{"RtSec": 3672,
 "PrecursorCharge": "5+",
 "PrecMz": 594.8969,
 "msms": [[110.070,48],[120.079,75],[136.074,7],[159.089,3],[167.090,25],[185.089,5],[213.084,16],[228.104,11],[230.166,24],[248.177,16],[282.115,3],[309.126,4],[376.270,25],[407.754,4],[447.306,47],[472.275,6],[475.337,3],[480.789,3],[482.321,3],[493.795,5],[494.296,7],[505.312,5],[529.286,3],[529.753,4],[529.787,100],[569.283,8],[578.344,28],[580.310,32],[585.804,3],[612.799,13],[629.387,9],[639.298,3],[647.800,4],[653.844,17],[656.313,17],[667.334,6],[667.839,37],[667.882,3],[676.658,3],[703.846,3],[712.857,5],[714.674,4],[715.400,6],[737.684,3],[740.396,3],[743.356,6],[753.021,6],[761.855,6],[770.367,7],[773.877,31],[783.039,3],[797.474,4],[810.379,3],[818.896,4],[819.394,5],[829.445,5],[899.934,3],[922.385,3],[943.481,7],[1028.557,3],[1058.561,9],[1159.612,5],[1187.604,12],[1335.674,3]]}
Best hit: (+229.16)-LRFPAEDEFPDLSSH(+57.02)NNHMAK(+229.16)
How sure: 0.90
Mods: a TMT 6/10/11-plex tag on the N-terminus, carbamidomethylation on H15 and a TMT 6/10/11-plex tag on K21
Formula: C125[13C]8H202N34[15N]2O39S
Monoisotopic mass: 2969.4860 Da
Intensity explained: 76%
Backbone bonds with an ion: 16 of 20
Precursor neutral mass: 2969.448 Da
Order not fixed by the main ion series: L1-A5
Identified fragments: H immonium 110.070, F immonium 120.079, internal PD-CO 185.089, internal PD 213.084, tag ion 230.166, internal SH(+57.02) 282.115, internal H(+57.02)N 309.126, y1 376.270, b5++ 407.754, y2 447.306, b6++ 472.275, b2-NH3 482.321, b7++ 529.787, y7++ 569.283, y3 578.344, y8++ 612.799, b3-NH3 629.387, y9-NH3++ 647.800, y9++ 656.313, b9++ 667.839, b15+++ 676.658, y10-H2O++ 703.846, y10++ 712.857, b16+++ 714.674, y4 715.400, y11-NH3++ 761.855, y11++ 770.367, b11++ 773.877, b5-NH3 797.474, y12-NH3++ 810.379, y12++ 818.896, y12++ 13C 819.394, y5 829.445, y6 943.481, b7 1058.561, a8 1159.612, b8 1187.604

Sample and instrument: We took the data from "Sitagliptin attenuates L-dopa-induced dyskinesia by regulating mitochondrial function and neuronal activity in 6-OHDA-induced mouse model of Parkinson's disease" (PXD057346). Taxon: Mus musculus. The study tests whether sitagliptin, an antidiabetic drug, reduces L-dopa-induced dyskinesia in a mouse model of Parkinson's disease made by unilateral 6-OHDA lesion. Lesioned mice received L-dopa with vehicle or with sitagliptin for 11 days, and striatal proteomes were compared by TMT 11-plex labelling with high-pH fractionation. Recorded for this sample: run type: fraction series; material: striatum; mixed conditions: vehicle + L-dopa and sitagliptin + L-dopa; fraction: fraction 03. Digest: trypsin. Instrument: Orbitrap Exploris 240, HCD.